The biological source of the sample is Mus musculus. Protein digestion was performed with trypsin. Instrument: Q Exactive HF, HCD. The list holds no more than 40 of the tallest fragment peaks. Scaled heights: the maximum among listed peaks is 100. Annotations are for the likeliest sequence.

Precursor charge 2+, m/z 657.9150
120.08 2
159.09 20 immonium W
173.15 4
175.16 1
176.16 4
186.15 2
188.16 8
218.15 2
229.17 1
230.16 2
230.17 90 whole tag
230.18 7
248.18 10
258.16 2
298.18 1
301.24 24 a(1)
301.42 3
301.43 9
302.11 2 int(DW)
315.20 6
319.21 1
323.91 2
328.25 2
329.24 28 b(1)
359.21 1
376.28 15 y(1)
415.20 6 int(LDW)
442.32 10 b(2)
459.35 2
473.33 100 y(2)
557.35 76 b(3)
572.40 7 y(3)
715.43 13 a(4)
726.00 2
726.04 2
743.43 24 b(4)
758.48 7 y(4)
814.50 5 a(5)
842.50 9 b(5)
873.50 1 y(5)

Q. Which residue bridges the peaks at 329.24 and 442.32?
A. Peak-to-peak difference 113.08; matches leucine or isoleucine (L/I), residue mass 113.08.

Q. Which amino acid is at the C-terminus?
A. K, that is, lysine.

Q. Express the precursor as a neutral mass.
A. From (m/z − 1.00728) × 2 we get 1313.815 Da.

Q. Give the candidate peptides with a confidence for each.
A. (+229.16)-VLDWVPK(+229.16)
Probability correct: 99%
Close rivals: n/a

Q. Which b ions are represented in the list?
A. b1, b2, b3, b4 and b5.